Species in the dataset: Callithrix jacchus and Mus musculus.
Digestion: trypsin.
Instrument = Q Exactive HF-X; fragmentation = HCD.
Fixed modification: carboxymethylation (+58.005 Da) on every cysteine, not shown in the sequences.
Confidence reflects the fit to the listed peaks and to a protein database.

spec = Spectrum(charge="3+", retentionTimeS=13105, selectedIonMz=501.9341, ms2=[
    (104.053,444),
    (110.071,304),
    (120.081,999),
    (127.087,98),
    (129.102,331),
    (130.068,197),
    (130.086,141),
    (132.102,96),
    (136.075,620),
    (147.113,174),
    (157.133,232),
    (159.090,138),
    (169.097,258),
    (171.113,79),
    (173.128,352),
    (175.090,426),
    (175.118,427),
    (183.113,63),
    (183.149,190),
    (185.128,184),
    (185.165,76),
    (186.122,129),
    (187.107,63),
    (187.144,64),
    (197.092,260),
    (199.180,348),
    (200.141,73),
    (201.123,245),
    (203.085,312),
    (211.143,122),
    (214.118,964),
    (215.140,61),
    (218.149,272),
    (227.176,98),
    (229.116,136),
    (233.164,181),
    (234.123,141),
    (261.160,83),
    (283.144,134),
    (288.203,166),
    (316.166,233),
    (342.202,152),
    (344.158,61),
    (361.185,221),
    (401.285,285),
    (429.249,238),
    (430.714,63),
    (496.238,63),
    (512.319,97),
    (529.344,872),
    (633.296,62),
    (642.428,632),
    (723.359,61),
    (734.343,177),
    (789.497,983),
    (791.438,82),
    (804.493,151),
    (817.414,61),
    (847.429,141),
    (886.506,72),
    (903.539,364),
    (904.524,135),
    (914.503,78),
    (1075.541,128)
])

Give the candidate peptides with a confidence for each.
  MAIIDILTHYDAK 99%

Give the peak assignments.
136.075	immonium Y
104.053	immonium M
175.090	a2
129.102	y1-H2O
203.085	b2
110.071	immonium H
218.149	y2
201.123	y2-NH3
429.249	b4
316.166	b3
734.343	y6
147.113	y1
342.202	internal IID
130.086	y1-NH3
847.429	y7
1075.541	y9
200.141	y2-H2O
496.238	y4
633.296	y5

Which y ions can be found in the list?
y1, y2, y4, y5, y6, y7 and y9.